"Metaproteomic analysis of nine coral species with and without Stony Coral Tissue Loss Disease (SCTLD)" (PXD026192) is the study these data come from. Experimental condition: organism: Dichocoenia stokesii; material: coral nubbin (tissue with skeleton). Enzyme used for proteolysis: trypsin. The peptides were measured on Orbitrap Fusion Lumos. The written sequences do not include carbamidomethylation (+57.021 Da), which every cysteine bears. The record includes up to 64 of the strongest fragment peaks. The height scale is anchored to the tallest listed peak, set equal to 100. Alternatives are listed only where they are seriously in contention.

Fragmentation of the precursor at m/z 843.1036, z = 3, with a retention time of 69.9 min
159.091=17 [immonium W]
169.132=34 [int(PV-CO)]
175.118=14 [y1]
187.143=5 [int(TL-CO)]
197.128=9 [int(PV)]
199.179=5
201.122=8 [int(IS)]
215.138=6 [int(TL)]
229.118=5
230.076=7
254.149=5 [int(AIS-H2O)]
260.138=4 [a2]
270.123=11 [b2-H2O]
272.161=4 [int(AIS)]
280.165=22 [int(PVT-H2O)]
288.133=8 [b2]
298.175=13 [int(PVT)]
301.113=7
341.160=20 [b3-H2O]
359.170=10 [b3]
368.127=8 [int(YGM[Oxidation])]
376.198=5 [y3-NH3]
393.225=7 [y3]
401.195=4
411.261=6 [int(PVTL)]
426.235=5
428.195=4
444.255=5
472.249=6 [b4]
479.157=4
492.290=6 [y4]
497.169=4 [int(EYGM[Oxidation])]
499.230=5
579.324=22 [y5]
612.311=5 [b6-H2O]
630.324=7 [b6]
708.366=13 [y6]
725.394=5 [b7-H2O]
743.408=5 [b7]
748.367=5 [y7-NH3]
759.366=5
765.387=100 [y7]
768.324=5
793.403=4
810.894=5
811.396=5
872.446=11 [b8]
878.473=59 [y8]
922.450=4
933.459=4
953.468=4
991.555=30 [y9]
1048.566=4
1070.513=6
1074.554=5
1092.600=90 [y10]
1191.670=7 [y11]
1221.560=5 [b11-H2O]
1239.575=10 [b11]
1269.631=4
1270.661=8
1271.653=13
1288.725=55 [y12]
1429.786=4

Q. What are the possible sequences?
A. WTAISALEYGM[Oxidation]PVTLIGESVFAR
Probability: 0.99
Could also be: none in contention

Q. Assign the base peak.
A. The ion y7 gives the peak at m/z 765.387; it corresponds to the last 7 residues (GESVFAR), charge 1+.